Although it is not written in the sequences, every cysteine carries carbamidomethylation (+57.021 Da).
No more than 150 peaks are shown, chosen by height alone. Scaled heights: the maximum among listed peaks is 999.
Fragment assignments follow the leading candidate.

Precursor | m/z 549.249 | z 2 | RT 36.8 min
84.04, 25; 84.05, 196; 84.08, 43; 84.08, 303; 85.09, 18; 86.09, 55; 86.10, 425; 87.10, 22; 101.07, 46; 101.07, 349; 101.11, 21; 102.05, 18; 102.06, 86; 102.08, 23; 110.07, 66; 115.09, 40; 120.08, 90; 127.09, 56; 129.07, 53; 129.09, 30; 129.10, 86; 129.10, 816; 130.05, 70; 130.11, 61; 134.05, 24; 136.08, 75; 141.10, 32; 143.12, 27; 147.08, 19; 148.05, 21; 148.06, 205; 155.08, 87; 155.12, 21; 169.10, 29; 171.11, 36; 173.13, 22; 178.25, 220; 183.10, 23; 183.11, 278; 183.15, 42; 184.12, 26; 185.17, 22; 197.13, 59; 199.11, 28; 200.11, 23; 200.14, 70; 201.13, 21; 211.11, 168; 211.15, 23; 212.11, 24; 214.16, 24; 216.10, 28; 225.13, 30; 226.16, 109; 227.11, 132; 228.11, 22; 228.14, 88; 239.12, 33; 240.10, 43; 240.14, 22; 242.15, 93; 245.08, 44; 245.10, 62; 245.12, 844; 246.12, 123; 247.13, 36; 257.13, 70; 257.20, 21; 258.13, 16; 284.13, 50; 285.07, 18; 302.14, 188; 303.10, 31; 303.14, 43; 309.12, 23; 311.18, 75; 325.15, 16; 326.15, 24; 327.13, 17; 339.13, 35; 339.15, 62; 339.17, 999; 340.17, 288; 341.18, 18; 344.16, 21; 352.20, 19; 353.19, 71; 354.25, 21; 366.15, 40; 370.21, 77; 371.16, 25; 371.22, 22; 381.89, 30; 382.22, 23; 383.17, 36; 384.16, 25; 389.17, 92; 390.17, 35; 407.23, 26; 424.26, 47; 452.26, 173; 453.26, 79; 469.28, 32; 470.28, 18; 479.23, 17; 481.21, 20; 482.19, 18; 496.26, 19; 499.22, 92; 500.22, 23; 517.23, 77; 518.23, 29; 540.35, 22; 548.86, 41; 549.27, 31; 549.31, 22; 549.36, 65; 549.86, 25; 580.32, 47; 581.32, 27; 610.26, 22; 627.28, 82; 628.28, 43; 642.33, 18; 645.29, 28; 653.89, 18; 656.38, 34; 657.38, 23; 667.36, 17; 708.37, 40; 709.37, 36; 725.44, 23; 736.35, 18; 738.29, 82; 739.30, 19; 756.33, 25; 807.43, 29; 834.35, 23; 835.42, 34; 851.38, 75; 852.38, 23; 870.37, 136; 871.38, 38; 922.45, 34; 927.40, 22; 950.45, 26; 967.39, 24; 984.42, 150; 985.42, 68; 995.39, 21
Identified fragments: 84.05 (imm(E-H2O)); 86.10 (imm(L/I)); 87.10 (imm(L/I) M+1); 101.07 (imm(Q)); 102.06 (imm(E)); 130.05 (y1-H2O); 148.06 (y1); 200.14 (a2); 211.11 (b2-NH3); 212.11 (b2-NH3 M+1); 228.14 (b2); 247.13 (y2); 325.15 (b3-NH3); 738.29 (b6); 739.30 (b6 M+1); 756.33 (y6); 834.35 (b7-NH3); 851.38 (b7); 852.38 (b7 M+1); 870.37 (y7); 871.38 (y7 M+1); 922.45 (a8); 950.45 (b8); 967.39 (y8-NH3); 984.42 (y8); 985.42 (y8 M+1)
Proposed sequence: LNNMQDLVE with a sodium ion in place of a proton (+21.982 Da); the site is not settled
Probability: 75%
Measured neutral mass: 1096.483 Da

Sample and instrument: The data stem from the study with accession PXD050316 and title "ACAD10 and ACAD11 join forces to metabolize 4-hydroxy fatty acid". Organism: Homo sapiens. Sample conditions: material: cell lysate affinity pull-down; extract: anti-HA pull-down. Enzymatic digestion was performed using Glu-C. Precursors were fragmented using HCD; instrument: Orbitrap Fusion Lumos.